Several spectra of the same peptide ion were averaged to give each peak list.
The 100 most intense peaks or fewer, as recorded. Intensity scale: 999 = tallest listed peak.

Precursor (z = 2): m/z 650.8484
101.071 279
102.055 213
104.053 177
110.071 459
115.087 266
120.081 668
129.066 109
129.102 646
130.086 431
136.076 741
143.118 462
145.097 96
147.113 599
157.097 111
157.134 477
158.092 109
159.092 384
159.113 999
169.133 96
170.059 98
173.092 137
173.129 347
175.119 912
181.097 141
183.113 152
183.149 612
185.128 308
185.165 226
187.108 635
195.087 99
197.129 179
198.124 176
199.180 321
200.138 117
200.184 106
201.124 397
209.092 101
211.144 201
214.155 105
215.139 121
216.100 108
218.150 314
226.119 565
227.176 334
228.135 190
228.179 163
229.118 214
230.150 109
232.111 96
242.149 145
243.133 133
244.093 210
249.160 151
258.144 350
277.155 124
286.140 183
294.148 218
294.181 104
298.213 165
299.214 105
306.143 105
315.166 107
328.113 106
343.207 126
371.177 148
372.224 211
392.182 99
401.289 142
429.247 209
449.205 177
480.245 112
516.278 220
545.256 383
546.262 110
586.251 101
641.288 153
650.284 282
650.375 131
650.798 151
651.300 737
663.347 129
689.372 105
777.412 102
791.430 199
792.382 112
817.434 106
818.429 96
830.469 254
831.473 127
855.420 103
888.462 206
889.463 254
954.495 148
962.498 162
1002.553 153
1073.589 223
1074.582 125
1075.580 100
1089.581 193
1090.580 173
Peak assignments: y1 at 147.11 | y2 at 218.15 | y4 at 372.22 | y5 at 429.25 | y6 at 516.28 | y7 at 663.35 | y8 at 792.38 | y10 at 962.50 | b2 at 226.12 | y1-H2O at 129.10 | y1-NH3 at 130.09 | y2-H2O at 200.14 | y2-NH3 at 201.12 | y3-NH3 at 258.14 | b2-NH3 at 209.09 | b8-NH3 at 855.42 | a2 at 198.12 | imm(Q) at 101.07 | imm(E) at 102.06 | imm(F) at 120.08
Candidates, best first:
- PQLGIEFSGPGAK, probability 99%
Monoisotopic mass: 1299.6823 Da
Bond coverage: 9 of 12
Source protein: Stringent starvation protein A (sspA, P0ACA3)
Order not fixed by the main ion series: P1-Q2, G4-I5, P10-G11

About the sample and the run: Organism of origin: Escherichia coli. Fragmentation mode: HCD.